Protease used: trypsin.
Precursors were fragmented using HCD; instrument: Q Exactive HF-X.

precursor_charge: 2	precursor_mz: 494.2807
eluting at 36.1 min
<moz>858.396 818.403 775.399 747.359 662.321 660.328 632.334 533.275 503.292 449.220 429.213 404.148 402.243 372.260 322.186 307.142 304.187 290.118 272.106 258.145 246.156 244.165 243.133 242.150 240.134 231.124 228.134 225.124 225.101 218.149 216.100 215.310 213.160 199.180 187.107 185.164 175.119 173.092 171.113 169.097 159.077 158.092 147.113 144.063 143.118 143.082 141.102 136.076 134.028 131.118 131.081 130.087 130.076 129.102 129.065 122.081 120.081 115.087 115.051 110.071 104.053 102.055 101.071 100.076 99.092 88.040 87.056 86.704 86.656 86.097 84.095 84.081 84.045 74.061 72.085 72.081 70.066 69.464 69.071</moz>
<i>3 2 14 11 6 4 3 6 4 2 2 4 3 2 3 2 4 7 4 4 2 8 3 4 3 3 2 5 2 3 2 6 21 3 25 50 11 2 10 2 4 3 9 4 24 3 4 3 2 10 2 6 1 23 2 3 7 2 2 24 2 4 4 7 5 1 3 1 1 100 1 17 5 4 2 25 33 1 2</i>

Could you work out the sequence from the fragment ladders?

The uncharged mass of the precursor at m/z 494.2807 (2+) is 986.547 Da.

The y ions, taken from the C-terminus, build up from water plus a proton (19.018):
y1 147.113: +128.095 = K
y2 244.165: +97.052 = P
y3 372.260: +128.095 = K
y4 533.275: +161.015 = C(+58.01)
y5 662.321: +129.046 = E
y6 775.399: +113.078 = L/I
The whole peptide (MH+) lies 212.16 above the last y ion, matching tentatively L/I + V, order unknown

Putting the steps together: [gap 212.16]LEC[+58.0055]KPK. This is not a full sequence. Read L as L or I.

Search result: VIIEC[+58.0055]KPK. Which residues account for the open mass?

VI accounts for the 212.16 gap (calc. 212.152).
The whole peptide comes to 986.547 Da, against 986.547 measured.

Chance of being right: 0.99
Marked peaks:
  70.066 imm(P)
  72.081 imm(V)
  84.045 imm(E-18)
  84.081 imm(K-17)
  86.097 imm(L/I)
  102.055 imm(E)
  129.102 y1-18
  130.087 y1-17
  147.113 y1
  185.164 a2
  213.160 b2
  225.124 int(IE-18)
  243.133 int(IE)
  244.165 y2
  290.118 int(C[+58.0055]K)
  372.260 y3
  404.148 int(IEC[+58.0055])
  533.275 y4
  662.321 y5
  775.399 y6